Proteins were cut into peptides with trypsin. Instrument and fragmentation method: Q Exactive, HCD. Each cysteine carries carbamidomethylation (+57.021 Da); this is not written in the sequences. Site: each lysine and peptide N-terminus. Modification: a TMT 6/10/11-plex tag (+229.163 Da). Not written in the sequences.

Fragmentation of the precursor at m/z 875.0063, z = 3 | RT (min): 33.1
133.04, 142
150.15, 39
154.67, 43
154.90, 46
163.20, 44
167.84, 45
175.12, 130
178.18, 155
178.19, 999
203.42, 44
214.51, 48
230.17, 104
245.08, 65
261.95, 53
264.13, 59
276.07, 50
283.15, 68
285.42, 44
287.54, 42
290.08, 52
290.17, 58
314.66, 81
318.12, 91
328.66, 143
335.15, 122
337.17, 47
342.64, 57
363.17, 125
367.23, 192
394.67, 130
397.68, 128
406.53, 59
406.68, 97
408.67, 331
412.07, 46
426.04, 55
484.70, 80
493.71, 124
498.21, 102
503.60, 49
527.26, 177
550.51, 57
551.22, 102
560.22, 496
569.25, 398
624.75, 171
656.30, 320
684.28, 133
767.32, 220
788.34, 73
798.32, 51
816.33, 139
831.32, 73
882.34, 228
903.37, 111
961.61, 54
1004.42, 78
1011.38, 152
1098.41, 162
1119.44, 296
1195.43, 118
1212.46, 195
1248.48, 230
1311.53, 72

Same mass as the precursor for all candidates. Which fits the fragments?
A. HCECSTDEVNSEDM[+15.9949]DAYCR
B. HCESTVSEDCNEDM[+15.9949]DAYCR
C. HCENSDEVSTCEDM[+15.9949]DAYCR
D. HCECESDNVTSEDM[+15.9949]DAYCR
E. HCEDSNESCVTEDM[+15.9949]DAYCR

A, sequence HCECSTDEVNSEDM[+15.9949]DAYCR. Matched b and y ions stand at 20 for A, 12 for B, 13 for C, 14 for D and 13 for E.

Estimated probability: 0.99
Identified fragments:
560.22,b7²⁺
569.25,y4
408.67,b4²⁺
656.30,b3
1119.44,b7
1248.48,b8
882.34,y7-CH4SO
767.32,y6-CH4SO
1212.46,y10-CH4SO
367.23,b1
527.26,b2
624.75,b8²⁺
1098.41,y9-CH4SO
1011.38,y8-CH4SO
328.66,b3²⁺
133.04,imm. C(cam)
816.33,b4
684.28,y5
175.12,y1
493.71,b6-H2O²⁺
335.15,y2
903.37,b5
230.17,whole tag
498.21,y3
551.22,b7-H2O²⁺
318.12,y2-NH3
1004.42,b6
788.34,a4
831.32,y6
1311.53,y11-CH4SO
245.08,DE internal
264.13,b2²⁺
342.64,y5²⁺
290.08,CE internal
798.32,b4-H2O